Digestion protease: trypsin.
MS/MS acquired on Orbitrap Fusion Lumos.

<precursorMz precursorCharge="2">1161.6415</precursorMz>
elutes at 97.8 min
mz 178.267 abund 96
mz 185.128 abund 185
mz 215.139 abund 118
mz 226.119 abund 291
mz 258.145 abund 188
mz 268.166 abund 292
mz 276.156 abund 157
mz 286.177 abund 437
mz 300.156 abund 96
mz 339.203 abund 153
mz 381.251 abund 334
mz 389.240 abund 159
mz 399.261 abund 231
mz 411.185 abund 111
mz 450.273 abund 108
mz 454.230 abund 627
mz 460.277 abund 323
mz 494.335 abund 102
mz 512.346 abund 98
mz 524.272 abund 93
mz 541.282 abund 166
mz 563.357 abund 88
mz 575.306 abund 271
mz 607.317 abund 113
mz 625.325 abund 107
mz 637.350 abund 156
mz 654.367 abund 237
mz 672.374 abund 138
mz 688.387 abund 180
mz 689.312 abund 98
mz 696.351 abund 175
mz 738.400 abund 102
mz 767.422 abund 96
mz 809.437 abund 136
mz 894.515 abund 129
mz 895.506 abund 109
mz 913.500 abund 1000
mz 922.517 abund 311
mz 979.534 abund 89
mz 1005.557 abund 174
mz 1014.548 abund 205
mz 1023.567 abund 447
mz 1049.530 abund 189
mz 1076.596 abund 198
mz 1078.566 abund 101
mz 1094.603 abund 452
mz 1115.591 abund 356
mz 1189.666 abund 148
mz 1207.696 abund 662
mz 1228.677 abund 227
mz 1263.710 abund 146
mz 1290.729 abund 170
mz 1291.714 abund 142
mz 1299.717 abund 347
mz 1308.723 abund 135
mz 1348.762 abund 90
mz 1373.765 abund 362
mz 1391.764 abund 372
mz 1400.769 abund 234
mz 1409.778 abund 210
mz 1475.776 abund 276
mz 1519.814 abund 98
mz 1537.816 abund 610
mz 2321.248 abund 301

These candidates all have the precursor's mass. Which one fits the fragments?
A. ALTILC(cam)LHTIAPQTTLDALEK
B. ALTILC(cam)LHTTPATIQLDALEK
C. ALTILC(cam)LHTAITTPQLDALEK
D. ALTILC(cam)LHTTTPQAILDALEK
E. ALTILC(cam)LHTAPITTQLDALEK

Answer C: ALTILC(cam)LHTAITTPQLDALEK. How many b and y ions match? 18 for A, 15 for B, 23 for C, 15 for D and 17 for E.

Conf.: almost certain, 99%
Fragment ions: 913.500 -> y8; 1207.696 -> b11; 454.230 -> int PQLD; 1537.816 -> y14; 1094.603 -> b10; 1023.567 -> b9; 286.177 -> b3; 1391.764 -> b13-H2O; 1115.591 -> y10; 1299.717 -> y12; 381.251 -> b4-H2O; 460.277 -> y4; 922.517 -> b8; 268.166 -> b3-H2O; 226.119 -> int PQ; 575.306 -> y5; 654.367 -> b6-H2O; 1400.769 -> y13; 399.261 -> b4; 1228.677 -> y11; 1409.778 -> b13; 1014.548 -> y9; 1076.596 -> b10-H2O; 258.145 -> y2-H2O; 185.128 -> b2; 688.387 -> y6; 1005.557 -> b9-H2O; 1290.729 -> b12-H2O; 389.240 -> y3; 276.156 -> y2; 339.203 -> int PQL; 1189.666 -> b11-H2O; 672.374 -> b6; 809.437 -> b15-NH3++; 1308.723 -> b12; 215.139 -> int LT; 411.185 -> int C(cam)LH; 494.335 -> b5-H2O; 1519.814 -> y14-H2O; 512.346 -> b5; 300.156 -> int TTP